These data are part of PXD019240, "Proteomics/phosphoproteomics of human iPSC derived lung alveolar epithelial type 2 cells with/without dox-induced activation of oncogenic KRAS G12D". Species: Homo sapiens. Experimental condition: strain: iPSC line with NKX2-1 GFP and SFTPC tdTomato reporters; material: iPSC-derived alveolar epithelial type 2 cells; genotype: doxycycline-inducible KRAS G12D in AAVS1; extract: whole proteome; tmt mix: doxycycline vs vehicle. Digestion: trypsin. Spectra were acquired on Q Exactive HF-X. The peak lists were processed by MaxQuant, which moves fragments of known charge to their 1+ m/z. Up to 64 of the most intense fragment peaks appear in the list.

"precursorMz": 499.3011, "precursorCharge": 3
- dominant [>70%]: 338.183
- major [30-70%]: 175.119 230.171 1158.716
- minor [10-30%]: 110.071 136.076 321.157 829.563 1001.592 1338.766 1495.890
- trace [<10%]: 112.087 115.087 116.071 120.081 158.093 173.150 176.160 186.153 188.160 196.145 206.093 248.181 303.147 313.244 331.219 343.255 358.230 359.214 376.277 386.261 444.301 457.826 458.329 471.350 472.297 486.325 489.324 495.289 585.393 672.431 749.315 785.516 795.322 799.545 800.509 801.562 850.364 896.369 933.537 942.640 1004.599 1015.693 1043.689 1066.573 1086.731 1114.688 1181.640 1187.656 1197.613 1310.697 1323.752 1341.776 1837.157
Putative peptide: (tmt)-ELK(tmt)LTDYR
Certainty: confident, 99%
Also possible: none found
Modified residues: a TMT 6/10/11-plex tag on the N-terminus and a TMT 6/10/11-plex tag on K3
Theoretical neutral mass: 1494.8812 Da
Precursor error: +0.2 ppm
Share of listed intensity explained: 65%
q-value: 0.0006
Source protein: Peroxiredoxin-4 (PRDX4, Q13162)
Position in protein: 100-107
Peak assignments:
112.087: immonium R-NH3
136.076: immonium Y
158.093: y1-NH3
175.119: y1
230.171: tag ion
321.157: y2-NH3
331.219: a1
338.183: y2
359.214: b1
444.301: a2
471.350: int LK(tmt)
472.297: b2
801.562: a3
829.563: b3
942.640: b4
1015.693: a5
1043.689: b5
1158.716: b6
1495.890: precursor